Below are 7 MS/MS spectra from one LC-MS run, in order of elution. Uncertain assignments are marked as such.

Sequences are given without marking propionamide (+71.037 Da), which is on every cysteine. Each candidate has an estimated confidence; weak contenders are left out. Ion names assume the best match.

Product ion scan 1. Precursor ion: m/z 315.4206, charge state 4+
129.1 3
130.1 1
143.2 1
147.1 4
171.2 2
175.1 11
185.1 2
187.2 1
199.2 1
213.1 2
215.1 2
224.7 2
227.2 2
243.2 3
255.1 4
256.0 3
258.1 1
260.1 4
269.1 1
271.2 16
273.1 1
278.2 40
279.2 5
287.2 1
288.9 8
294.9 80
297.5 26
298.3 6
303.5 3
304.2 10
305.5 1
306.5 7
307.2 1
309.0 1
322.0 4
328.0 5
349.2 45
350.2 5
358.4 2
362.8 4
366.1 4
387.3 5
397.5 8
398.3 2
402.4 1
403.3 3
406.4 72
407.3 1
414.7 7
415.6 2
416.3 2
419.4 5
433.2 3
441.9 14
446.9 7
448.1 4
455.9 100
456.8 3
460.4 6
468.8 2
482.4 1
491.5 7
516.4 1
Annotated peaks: {"147.1": "y1", "175.1": "y3++", "271.2": "b7+++", "278.2": "y2", "304.2": "b8+++", "349.2": "y3", "350.2": "y3 isotope", "406.4": "b7++", "455.9": "b8++"}
ID: YGHKIPDVAMK (0.99)
Modified residues: none
Monoisotopic mass: 1257.6540 Da
Precursor mass error: -0.5 ppm
Neutral mass: 1257.653 Da

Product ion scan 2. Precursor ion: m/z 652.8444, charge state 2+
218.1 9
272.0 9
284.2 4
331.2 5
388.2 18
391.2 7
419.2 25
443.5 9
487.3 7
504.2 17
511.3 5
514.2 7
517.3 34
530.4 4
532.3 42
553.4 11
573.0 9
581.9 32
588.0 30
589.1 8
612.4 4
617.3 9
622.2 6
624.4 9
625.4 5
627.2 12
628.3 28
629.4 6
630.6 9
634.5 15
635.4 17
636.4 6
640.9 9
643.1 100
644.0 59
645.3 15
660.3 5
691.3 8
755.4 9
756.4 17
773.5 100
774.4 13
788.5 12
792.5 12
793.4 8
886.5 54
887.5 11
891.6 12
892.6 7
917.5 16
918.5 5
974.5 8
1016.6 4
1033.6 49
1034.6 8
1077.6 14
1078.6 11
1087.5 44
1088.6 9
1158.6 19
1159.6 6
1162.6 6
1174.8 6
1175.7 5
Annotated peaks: {"218.1": "y2", "272.0": "b3", "331.2": "y3", "388.2": "y4", "391.2": "a4", "419.2": "b4", "504.2": "a5", "514.2": "b5-H2O", "517.3": "y5", "532.3": "b5", "573.0": "y10-H2O++", "581.9": "y10++", "617.3": "y11++", "628.3": "y6-NH3", "629.4": "y6-NH3 isotope", "645.3": "y6", "660.3": "b6", "755.4": "y7-H2O", "756.4": "y7-NH3", "773.5": "y7", "774.4": "y7 isotope", "788.5": "b7", "886.5": "y8", "887.5": "y8 isotope", "917.5": "b8", "918.5": "b8 isotope", "974.5": "b9", "1016.6": "y9-NH3", "1033.6": "y9", "1034.6": "y9 isotope", "1087.5": "b10", "1088.6": "b10 isotope", "1158.6": "b11", "1159.6": "b11 isotope", "1162.6": "y10"}
ID: AAEFIQQEGIAK (0.99)
Modified residues: none
Monoisotopic mass: 1303.6772 Da
Precursor mass error: -2.3 ppm
Neutral mass: 1303.674 Da

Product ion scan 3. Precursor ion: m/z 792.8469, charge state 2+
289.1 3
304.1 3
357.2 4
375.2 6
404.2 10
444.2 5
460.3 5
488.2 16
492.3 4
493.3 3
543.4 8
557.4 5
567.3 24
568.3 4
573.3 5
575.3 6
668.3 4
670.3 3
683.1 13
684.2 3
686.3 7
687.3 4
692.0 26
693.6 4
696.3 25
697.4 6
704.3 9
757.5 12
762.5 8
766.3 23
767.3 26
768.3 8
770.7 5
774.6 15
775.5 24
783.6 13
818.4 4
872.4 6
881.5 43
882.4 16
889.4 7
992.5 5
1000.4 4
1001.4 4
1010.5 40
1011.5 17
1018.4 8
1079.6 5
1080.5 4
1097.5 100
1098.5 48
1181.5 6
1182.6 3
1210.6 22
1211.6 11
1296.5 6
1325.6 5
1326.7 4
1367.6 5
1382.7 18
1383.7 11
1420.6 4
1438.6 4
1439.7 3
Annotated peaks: {"289.1": "y3", "357.2": "b4-H2O", "375.2": "b4", "404.2": "y4", "460.3": "a5", "488.2": "b5", "557.4": "b6-H2O", "567.3": "y5", "568.3": "y5 isotope", "575.3": "b6", "686.3": "b7-H2O", "687.3": "b7-H2O isotope", "692.0": "y13++", "696.3": "y6", "697.4": "y6 isotope", "704.3": "b7", "757.5": "y14++", "767.3": "y7", "768.3": "y7 isotope", "783.6": "prec-H2O++", "818.4": "b8", "872.4": "b9-NH3", "881.5": "y8", "882.4": "y8 isotope", "889.4": "b9", "992.5": "y9-H2O", "1000.4": "b10-H2O", "1001.4": "b10-NH3", "1010.5": "y9", "1011.5": "y9 isotope", "1018.4": "b10", "1079.6": "y10-H2O", "1097.5": "y10", "1098.5": "y10 isotope", "1181.5": "b11", "1182.6": "b11 isotope", "1210.6": "y11", "1211.6": "y11 isotope", "1296.5": "b12", "1325.6": "y12", "1326.7": "y12 isotope", "1367.6": "b13", "1382.7": "y13", "1383.7": "y13 isotope", "1420.6": "b14-H2O", "1438.6": "b14", "1439.7": "b14 isotope"}
ID: AMGDLSENAEYDAAK (0.99)
Modified residues: none
Monoisotopic mass: 1583.6774 Da
Precursor mass error: +1.2 ppm
Neutral mass: 1583.679 Da

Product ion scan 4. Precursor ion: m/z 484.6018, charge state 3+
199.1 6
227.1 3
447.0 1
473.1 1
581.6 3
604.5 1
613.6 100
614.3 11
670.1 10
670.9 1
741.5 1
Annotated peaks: {"199.1": "a2", "227.1": "b2", "613.6": "y10++", "670.1": "y11++"}
ID: LIGM(+15.99)FTEKDILR (0.60); alternatively something unlisted (0.40)
Neutral mass: 1450.784 Da

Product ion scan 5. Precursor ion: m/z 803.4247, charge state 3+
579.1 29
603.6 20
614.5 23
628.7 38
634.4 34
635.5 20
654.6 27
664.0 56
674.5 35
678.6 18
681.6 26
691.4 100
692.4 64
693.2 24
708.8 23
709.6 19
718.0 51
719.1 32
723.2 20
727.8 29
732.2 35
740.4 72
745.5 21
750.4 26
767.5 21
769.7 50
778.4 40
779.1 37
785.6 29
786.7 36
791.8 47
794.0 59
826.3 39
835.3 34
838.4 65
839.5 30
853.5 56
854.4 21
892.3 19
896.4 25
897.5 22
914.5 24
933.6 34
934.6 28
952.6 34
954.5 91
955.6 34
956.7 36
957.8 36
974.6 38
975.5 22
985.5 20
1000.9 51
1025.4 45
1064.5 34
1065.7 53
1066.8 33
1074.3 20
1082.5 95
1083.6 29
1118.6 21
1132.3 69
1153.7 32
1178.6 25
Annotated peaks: {"628.7": "b12++", "664.0": "b13++", "674.5": "b6", "718.0": "y14++", "727.8": "b15++", "740.4": "y6", "745.5": "b7", "778.4": "b16++", "835.3": "b17++", "853.5": "y7", "854.4": "y7 isotope", "954.5": "y8", "955.6": "y8 isotope", "974.6": "b9", "975.5": "b9 isotope", "1000.9": "b20++", "1025.4": "y9", "1082.5": "y10", "1083.6": "y10 isotope", "1153.7": "y11"}
ID: KAYVLVATQPIAAGATIDESMMK (0.99)
Modified residues: none
Monoisotopic mass: 2407.2491 Da
Precursor mass error: +1.3 ppm
Neutral mass: 2407.252 Da

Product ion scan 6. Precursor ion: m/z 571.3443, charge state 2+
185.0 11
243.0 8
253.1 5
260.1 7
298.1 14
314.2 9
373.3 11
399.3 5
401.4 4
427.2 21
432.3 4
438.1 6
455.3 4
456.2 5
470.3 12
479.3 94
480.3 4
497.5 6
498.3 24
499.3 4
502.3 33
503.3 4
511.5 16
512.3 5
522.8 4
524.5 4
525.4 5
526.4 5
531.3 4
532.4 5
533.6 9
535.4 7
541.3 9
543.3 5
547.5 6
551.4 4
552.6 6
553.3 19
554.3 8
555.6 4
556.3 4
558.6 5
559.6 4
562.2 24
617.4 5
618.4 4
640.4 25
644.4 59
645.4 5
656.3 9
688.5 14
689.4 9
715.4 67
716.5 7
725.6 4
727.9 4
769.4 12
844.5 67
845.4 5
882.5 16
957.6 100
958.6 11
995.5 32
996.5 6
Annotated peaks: {"185.0": "b2", "260.1": "y2", "298.1": "b3", "373.3": "y3", "399.3": "a4", "427.2": "b4", "470.3": "a5 or y9-H2O++", "479.3": "y9++", "498.3": "b5", "499.3": "b5 isotope", "502.3": "y4", "503.3": "y4 isotope", "541.3": "a6", "551.4": "b6-H2O", "556.3": "y5-NH3", "562.2": "prec-H2O++", "640.4": "b7", "644.4": "y6", "645.4": "y6 isotope", "715.4": "y7", "716.5": "y7 isotope", "769.4": "b8", "844.5": "y8", "845.4": "y8 isotope", "882.5": "b9", "957.6": "y9", "958.6": "y9 isotope", "995.5": "b10", "996.5": "b10 isotope"}
ID: AILEAAAELLK (0.99)
Modified residues: none
Monoisotopic mass: 1140.6754 Da
Precursor mass error: -1.2 ppm
Neutral mass: 1140.674 Da

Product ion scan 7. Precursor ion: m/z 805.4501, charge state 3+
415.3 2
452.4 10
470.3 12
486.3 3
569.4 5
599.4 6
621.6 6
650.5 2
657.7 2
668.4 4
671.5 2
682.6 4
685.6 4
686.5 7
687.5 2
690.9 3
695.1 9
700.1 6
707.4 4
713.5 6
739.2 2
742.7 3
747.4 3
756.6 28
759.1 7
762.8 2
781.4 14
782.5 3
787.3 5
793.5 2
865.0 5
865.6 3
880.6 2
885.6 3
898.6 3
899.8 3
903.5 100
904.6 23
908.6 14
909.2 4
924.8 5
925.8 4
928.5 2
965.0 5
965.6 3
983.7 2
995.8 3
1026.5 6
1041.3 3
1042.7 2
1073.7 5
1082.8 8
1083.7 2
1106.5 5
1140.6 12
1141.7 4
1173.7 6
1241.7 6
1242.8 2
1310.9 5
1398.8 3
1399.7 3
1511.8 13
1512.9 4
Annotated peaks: {"452.4": "y9++", "486.3": "b5", "599.4": "b6", "621.6": "y13++", "668.4": "b7-H2O", "671.5": "b13++", "690.9": "b14-H2O++", "695.1": "y14++", "700.1": "b14++", "707.4": "y7", "756.6": "b15++", "759.1": "y15++", "781.4": "b8-H2O", "782.5": "b8-H2O isotope", "865.0": "y17++", "880.6": "b9-H2O", "885.6": "y9-H2O", "898.6": "b9", "903.5": "y9", "904.6": "y9 isotope", "908.6": "y18++", "965.0": "y19++", "1026.5": "b10", "1073.7": "y11", "1173.7": "b11", "1241.7": "y13", "1242.8": "y13 isotope", "1398.8": "b14", "1399.7": "b14 isotope", "1511.8": "b15", "1512.9": "b15 isotope"}
ID: GLDSLLSIVQM(+15.99)PAGIPVATFAIGK (0.90)
Modified residues: oxidation on M11
Monoisotopic mass: 2413.3291 Da
Precursor mass error: -0.2 ppm
Neutral mass: 2413.328 Da

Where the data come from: Sample conditions: run type: fraction series; organism: Methanosaeta and Candidatus Velamenicoccus archaeovorus (enrichment culture); material: cells; medium: methanogenic medium with limonene as carbon source; extract: 10 000 S pellet (10kS cells); fraction: gel slice 10. Cleavage enzyme: trypsin. Instrument and fragmentation method: LTQ Orbitrap Velos, CID. Low-resolution MS/MS; allow 0.5 m/z on fragment masses.